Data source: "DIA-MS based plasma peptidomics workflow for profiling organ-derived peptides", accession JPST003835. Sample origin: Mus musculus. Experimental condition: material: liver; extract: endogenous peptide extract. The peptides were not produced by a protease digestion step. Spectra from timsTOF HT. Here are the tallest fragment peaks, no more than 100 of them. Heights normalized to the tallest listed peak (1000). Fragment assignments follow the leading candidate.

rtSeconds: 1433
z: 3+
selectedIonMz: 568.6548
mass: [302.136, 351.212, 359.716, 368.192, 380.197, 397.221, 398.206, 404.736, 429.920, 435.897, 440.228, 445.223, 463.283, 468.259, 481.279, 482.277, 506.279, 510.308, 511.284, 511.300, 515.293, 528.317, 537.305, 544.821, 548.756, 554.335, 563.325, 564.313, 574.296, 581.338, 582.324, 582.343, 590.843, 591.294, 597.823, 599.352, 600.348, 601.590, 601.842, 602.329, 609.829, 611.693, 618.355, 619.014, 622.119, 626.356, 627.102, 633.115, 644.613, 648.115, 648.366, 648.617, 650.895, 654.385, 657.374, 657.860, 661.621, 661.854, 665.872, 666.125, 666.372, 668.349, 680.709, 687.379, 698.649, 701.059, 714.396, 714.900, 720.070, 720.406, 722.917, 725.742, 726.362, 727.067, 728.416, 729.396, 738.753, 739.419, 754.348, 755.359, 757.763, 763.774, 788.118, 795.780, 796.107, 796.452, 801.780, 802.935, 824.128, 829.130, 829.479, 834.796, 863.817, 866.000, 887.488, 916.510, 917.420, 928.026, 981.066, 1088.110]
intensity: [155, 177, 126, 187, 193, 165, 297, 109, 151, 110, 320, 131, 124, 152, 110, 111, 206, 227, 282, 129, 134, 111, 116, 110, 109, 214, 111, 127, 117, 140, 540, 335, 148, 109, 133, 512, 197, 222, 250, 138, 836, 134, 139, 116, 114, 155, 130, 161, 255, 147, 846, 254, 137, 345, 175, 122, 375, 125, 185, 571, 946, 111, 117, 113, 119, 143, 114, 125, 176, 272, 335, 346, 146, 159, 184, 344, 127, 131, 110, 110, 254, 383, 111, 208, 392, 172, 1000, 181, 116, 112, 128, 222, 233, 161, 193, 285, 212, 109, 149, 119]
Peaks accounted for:
482.277	y13 3+
511.300	y4
609.829	y11 2+
648.366	y5
657.374	y12-H2O 2+
657.860	y12-NH3 2+
666.372	y12 2+
714.396	y13-NH3 2+
714.900	y13-NH3 2+ 13C
722.917	y13 2+
729.396	b7
ID: CRLLSVGIVDHAKHR
Certainty: good
Molecular formula: C73H126N26O19S
Monoisotopic mass: 1702.9413 Da
Intensity explained: 19%
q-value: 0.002
Source protein: Mitochondrial ribosome-associated GTPase 2 (Mtg2, A2AFK4)
Position in protein: 40-54
Protein's organism: Mus musculus
Measured neutral mass: 1702.943 Da
Order taken from the database: C1-R2, S5-G7, I8-D10, A12-R15